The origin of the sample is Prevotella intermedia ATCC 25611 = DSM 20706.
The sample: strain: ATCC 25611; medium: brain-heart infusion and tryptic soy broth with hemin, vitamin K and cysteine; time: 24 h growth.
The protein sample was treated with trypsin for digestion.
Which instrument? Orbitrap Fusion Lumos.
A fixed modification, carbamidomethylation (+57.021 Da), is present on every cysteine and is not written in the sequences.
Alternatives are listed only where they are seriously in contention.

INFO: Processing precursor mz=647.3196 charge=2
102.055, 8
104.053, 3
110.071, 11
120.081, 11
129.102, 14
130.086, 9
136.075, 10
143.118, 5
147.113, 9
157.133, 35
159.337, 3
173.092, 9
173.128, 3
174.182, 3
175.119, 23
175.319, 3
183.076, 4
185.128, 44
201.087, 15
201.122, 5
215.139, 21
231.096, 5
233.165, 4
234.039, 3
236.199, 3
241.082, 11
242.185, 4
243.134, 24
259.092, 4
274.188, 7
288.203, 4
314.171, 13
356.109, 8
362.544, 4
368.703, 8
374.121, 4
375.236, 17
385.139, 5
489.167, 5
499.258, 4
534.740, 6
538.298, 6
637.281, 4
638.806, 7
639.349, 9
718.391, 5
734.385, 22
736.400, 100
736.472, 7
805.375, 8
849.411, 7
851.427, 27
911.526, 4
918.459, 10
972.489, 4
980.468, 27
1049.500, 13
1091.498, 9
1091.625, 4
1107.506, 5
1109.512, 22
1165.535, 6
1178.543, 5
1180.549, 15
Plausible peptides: unidentified
Observed mass: 1292.625 Da